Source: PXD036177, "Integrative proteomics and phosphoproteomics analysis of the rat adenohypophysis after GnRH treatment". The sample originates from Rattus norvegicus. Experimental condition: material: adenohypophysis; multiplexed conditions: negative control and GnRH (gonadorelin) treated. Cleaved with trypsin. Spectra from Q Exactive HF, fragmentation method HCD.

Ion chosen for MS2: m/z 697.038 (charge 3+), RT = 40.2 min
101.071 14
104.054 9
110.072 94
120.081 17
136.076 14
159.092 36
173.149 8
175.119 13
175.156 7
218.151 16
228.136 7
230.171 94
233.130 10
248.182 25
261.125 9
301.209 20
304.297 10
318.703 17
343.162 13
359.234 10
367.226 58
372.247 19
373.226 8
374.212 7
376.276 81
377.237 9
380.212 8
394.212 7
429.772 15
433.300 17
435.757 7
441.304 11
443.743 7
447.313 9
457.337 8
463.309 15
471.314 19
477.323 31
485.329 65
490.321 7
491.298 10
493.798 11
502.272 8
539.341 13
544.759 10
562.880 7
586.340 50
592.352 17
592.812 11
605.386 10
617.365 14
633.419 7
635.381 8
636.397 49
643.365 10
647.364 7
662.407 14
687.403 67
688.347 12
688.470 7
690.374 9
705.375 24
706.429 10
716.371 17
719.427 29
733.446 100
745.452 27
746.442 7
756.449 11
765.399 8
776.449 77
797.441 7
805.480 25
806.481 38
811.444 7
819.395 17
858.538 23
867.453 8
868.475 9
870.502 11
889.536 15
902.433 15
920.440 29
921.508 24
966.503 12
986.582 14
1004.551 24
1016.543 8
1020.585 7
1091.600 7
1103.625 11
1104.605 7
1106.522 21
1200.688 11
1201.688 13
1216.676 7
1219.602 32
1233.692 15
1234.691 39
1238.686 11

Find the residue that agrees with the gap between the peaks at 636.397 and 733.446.
Subtraction gives 97.049, which matches the residue mass of proline (P) (97.053).

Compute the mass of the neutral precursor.
Computed: 2088.092 Da. Method: (m/z − 1.00728) × 3.

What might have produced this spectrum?
[TMT6plex]-DNTQMTWIHPPYK[TMT6plex] (99%)

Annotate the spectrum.
y1 376.276; y2 539.341; y3 636.397; y3(2+) 318.703; y4 733.446; y4(2+) 367.226; y5 870.502; y5(2+) 435.757; y10(2+) 765.399; b4 688.347; b5 819.395; b6 920.440; b7 1106.522; b8 1219.602; b6-18 902.433; imm Q 101.071; imm M 104.054; imm H 110.072; imm Y 136.076; imm W 159.092; intact tag 230.171

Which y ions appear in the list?
y1, y2, y3, y4, y5 and y10.

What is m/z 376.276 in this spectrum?
m/z 376.276 is labelled y1, which refers to the last residue (K), charge 1+.

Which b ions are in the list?
b4, b5, b6, b7 and b8.

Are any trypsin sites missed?
It has none.